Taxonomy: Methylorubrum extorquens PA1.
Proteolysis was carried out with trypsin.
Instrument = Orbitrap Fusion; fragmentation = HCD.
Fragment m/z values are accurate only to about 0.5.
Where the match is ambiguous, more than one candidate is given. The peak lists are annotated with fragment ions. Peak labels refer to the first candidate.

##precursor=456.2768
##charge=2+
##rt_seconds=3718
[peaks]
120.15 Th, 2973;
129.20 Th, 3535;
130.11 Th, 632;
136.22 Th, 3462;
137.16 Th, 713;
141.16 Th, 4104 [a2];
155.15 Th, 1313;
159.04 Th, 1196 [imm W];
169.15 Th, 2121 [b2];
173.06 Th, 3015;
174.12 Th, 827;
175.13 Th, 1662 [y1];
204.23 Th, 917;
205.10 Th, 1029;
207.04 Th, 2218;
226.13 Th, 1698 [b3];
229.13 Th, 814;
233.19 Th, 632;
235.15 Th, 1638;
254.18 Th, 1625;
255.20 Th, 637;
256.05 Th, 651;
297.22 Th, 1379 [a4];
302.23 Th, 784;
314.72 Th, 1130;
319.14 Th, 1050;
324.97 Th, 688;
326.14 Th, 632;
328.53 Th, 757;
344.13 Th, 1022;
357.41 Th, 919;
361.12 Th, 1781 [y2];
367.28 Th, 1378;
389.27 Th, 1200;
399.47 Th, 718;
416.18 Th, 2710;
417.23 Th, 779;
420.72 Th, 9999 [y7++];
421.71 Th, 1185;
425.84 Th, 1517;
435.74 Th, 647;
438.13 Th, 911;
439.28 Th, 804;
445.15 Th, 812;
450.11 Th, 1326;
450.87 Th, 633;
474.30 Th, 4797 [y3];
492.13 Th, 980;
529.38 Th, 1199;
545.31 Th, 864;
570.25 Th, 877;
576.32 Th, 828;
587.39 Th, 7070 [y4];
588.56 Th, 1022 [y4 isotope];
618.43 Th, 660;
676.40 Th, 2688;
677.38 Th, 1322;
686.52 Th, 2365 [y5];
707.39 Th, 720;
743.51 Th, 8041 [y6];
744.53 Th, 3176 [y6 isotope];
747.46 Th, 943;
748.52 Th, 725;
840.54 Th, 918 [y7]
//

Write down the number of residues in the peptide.
The peptide is 8 residues long.

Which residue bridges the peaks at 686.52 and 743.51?
The step is 56.99; glycine (G) has residue mass 57.02 and matches it.

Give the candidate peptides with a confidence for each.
{"APGVLLWR": "near certain, 99%"}